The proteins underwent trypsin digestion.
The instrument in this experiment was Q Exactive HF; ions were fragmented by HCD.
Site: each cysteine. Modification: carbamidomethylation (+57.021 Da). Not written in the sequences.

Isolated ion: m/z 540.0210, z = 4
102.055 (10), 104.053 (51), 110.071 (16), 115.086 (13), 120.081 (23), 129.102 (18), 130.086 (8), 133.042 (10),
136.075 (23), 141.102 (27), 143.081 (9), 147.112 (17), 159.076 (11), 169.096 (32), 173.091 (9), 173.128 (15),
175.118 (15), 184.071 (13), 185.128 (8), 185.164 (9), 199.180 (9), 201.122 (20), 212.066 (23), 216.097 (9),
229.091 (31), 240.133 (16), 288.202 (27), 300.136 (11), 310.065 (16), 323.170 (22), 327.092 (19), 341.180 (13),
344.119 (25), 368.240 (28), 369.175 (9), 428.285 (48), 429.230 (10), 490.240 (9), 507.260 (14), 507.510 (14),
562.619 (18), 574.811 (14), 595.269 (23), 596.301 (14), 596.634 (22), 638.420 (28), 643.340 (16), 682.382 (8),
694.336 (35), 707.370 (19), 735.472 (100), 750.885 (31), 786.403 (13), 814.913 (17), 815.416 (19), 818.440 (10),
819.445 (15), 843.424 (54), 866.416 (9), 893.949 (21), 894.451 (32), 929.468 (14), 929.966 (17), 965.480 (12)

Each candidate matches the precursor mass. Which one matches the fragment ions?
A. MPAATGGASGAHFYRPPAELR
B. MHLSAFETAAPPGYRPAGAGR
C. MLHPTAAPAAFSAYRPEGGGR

Candidate A.

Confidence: 99%
Annotation: immonium E (102.055) | immonium M (104.053) | immonium H (110.071) | immonium F (120.081) | immonium Y (136.075) | y1 (175.118) | int TGG (216.097) | int PAA (240.133) | y2 (288.202) | b3 (300.136) | int PAAT (341.180) | y10^3 (429.230) | y20^4 (507.260) | y20^4 M+1 (507.510) | y16^3 (562.619) | y9^2 (574.811) | y17^3 (596.301) | y17^3 M+1 (596.634) | y10^2 (643.340) | y6 (682.382) | y12^2 (707.370) | y13^2 (750.885) | y14^2 (786.403) | y15^2 (814.913) | y15^2 M+1 (815.416) | y16^2 (843.424) | y17^2 (893.949) | y17^2 M+1 (894.451) | y18^2 (929.468) | y18^2 M+1 (929.966)